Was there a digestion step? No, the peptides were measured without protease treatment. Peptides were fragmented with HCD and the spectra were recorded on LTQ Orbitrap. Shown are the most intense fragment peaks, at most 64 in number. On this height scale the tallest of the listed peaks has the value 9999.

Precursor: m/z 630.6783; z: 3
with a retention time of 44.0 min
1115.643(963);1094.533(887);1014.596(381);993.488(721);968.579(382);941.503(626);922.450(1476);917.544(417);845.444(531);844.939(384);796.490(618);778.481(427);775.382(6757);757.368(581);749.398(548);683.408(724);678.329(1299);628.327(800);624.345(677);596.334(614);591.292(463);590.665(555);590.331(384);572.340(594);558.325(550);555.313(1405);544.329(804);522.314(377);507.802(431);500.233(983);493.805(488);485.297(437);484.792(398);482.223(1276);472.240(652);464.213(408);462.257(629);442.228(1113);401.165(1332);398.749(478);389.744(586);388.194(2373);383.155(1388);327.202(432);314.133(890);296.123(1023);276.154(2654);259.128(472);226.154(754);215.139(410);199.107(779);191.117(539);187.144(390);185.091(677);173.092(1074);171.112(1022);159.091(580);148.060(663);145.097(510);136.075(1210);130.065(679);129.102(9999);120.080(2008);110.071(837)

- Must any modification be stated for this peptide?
  No, nothing to report.

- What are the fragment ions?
  120.080 (Imm-F), 145.097 (TA-CO internal), 148.060 (y1), 171.112 (a2), 173.092 (TA internal), 185.091 (PS internal), 187.144 (LT-CO internal), 199.107 (b2), 215.139 (LT internal), 226.154 (PK internal), 259.128 (y2-NH3), 276.154 (y2), 296.123 (PSE-H2O internal), 314.133 (PSE internal), 327.202 (b3), 388.194 (y7++), 389.744 (b7-H2O++), 398.749 (b7++), 401.165 (PSES internal), 442.228 (b4), 462.257 (y4), 484.792 (b9++), 485.297 (b9++ iso1), 500.233 (PSESV internal), 555.313 (b5), 558.325 (b10++), 591.292 (y5), 628.327 (PSESVK internal), 678.329 (y6), 683.408 (b6), 749.398 (b14-H2O++), 757.368 (y7-H2O), 775.382 (y7), 778.481 (b7-H2O), 796.490 (b7), 922.450 (y8), 968.579 (b9), 993.488 (y9), 1094.533 (y10), 1115.643 (b10)

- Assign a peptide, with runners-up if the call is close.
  {"TPKDIKLTAFPSESVKE": "confident, 99%"}

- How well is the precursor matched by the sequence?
  The theoretical m/z is 630.6788, which gives an error of -0.8 ppm.

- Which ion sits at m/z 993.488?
  The peak at m/z 993.488 is y9: the last 9 residues (AFPSESVKE), charge 1+.

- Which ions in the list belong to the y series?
  y1, y2, y4, y5, y6, y7, y8, y9 and y10.

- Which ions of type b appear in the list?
  b2, b3, b4, b5, b6, b7, b9 and b10.